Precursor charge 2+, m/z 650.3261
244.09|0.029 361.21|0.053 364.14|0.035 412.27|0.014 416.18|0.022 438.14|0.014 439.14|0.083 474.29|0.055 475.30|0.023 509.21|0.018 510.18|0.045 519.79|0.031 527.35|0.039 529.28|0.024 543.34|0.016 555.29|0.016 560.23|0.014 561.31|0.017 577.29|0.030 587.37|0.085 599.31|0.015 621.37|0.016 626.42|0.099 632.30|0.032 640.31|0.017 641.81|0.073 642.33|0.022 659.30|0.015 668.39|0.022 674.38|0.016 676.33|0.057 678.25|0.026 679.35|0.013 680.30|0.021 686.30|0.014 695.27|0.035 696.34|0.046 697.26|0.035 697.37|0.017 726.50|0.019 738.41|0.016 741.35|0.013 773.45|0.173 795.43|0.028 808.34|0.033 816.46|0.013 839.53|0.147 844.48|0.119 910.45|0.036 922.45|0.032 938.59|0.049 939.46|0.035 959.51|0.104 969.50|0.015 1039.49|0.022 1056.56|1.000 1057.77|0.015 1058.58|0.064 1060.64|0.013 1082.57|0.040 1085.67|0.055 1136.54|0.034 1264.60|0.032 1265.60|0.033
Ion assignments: 361.21 -> y3, 474.29 -> y4, 587.37 -> y5, 773.45 -> y6, 844.48 -> y7, 959.51 -> y8, 1056.56 -> y9, 939.46 -> b8, 519.79 -> y9-H2O++, 577.29 -> y10-NH3++, 439.14 -> b4-NH3, 509.21 -> b5-H2O, 510.18 -> b5-NH3, 695.27 -> b6-H2O, 808.34 -> b7-H2O, 922.45 -> b8-NH3, 1136.54 -> b10-NH3, 641.81 -> precursor-NH3++
Suggested sequence: ENPDAWLLVDK
Reliability: high, 99%
Backbone bonds with an ion: 7 of 10 | From protein: Importin N-terminal domain-containing protein (PDIGIT_LOCUS11834, A0A9W4UM42) | Location: 35-45 | Stretches of unproven order: E1-N2, V9-K11

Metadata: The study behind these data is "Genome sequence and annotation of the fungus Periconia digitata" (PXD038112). Taxonomy: Periconia digitata. Proteomic data were generated to support genome annotation of the fungus Periconia digitata, grown in several liquid media. Mycelium proteins were extracted sequentially with different buffers and analysed by LC-MS/MS. Experimental condition: strain: Y3 (CNCM I-4278); material: mycelium. The protease here was trypsin. The measurements were made on timsTOF Pro.